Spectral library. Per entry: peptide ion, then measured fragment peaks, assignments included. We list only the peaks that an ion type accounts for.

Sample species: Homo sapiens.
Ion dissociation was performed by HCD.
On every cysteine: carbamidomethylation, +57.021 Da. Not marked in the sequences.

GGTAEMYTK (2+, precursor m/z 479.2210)
[843.398] 7 (y7), [742.343] 77 (y6), [692.271] 6 (b7-H2O), [671.308] 100 (y5), [653.300] 26 (y5-H2O), [542.265] 65 (y4), [529.215] 5 (b6-H2O), [470.216] 42 (p-H2O 2+), [441.706] 75 (y8-H2O 2+), [413.195] 31 (y7-H2O 2+),
[411.223] 32 (y3), [398.168] 7 (b5-H2O), [371.675] 5 (y6 2+), [302.136] 4 (int(TAE)), [284.125] 4 (int(TAE-H2O)), [269.124] 25 (b4-H2O), [261.092] 3 (int(EM)), [248.161] 41 (y2), [230.151] 5 (y2-H2O), [216.099] 16 (b3),
[201.088] 3 (int(AE)), [198.088] 18 (b3-H2O), [188.104] 3 (a3), [173.093] 13 (int(TA)), [155.083] 15 (int(TA-H2O)), [147.113] 28 (y1), [145.098] 8 (int(TA-CO)), [136.076] 14 (immonium Y), [130.087] 14 (y1-NH3), [129.103] 21 (y1-H2O),
[115.051] 4 (b2)
Assignment confidence: near certain, 99%

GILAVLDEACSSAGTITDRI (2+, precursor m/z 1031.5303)
[1707.829] 25 (y16), [1608.748] 96 (y15), [1495.665] 100 (y14), [1380.639] 40 (y13), [1251.598] 73 (y12), [1180.556] 46 (y11), [1020.532] 31 (y10), [933.505] 19 (y9), [775.433] 26 (y7), [504.276] 18 (y4),
[454.301] 28 (b5), [426.306] 25 (a5), [355.234] 52 (b4), [327.238] 12 (a4), [288.202] 51 (y2), [284.196] 83 (b3), [171.112] 24 (b2), [143.118] 22 (a2)
Assignment confidence: near certain, 99%